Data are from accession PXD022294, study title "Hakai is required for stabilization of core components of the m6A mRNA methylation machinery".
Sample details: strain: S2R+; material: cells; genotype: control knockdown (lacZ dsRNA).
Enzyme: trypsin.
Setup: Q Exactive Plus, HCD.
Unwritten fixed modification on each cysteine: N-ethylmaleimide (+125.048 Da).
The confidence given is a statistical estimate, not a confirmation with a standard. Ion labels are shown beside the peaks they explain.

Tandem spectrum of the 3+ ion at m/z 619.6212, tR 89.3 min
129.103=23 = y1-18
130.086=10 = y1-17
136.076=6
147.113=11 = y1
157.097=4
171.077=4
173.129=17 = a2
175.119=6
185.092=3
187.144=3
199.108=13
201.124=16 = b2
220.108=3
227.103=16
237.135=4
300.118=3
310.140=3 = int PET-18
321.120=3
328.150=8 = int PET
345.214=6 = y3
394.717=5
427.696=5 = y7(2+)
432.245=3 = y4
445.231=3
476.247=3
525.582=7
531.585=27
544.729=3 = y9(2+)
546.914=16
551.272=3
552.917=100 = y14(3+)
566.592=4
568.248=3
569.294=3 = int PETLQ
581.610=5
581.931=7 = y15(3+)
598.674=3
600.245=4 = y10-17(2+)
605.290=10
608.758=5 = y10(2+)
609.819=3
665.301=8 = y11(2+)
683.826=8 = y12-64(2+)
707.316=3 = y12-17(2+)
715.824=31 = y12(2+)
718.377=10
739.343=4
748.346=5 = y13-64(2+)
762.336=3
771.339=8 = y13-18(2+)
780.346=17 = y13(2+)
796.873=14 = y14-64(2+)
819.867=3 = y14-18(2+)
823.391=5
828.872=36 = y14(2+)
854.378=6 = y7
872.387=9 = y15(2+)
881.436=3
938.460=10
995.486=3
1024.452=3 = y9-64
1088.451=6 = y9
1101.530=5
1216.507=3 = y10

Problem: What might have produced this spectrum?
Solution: ISPETLQSM(ox)HGCSPTK (99%)